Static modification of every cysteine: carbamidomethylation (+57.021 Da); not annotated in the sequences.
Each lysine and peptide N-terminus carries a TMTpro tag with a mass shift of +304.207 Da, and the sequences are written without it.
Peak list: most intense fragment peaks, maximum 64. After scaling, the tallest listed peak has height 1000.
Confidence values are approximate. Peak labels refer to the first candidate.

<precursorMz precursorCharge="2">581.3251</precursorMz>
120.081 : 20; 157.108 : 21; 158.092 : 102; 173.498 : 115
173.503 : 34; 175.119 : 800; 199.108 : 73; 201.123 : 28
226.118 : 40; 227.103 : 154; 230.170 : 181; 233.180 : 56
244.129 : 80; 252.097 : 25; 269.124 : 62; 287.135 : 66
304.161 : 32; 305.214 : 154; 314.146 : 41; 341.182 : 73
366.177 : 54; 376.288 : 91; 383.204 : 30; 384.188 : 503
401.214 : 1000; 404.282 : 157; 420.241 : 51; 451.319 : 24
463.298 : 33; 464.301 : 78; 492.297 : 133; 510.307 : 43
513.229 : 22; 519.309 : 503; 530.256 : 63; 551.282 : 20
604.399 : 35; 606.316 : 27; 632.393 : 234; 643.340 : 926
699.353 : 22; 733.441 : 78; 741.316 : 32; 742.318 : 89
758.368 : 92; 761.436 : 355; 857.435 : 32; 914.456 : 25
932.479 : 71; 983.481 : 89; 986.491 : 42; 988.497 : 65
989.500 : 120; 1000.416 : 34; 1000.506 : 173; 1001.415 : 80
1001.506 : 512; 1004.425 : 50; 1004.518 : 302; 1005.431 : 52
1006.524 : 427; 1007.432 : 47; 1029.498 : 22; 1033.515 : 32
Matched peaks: y1 +R 175.119, y2 +E 304.161, y3 +P 401.214, y4 +E 530.256, y5 +L 643.340, y6 +D 758.368, b1 +V 404.282, b2 +D 519.309, b3 +L 632.393, b4 +E 761.436, y1-H2O 157.108, y1-NH3 158.092, y2-NH3 287.135, y3-H2O 383.204, y3-NH3 384.188, y4-NH3 513.229, a1 376.288, a3 604.399, a4 733.441, internal-EP-CO 199.108, internal-EP 227.103, whole tag 305.214
Proposed peptide: VDLEPER
Estimated confidence: 99%
Mods: only the fixed ones; Calculated mass: 1160.6362 Da; Precursor mass error: -0.5 ppm; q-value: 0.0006; Protein match: Ras-related protein Rap-2 (Rap2c, A6JMT3); Organism: Rattus norvegicus

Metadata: The specimen is from Rattus norvegicus. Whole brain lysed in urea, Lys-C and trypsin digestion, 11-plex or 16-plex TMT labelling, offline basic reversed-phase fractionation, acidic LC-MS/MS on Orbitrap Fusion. Experimental condition: material: whole brain. Protease used: trypsin. Fragmentation by HCD; spectra measured on Orbitrap Fusion.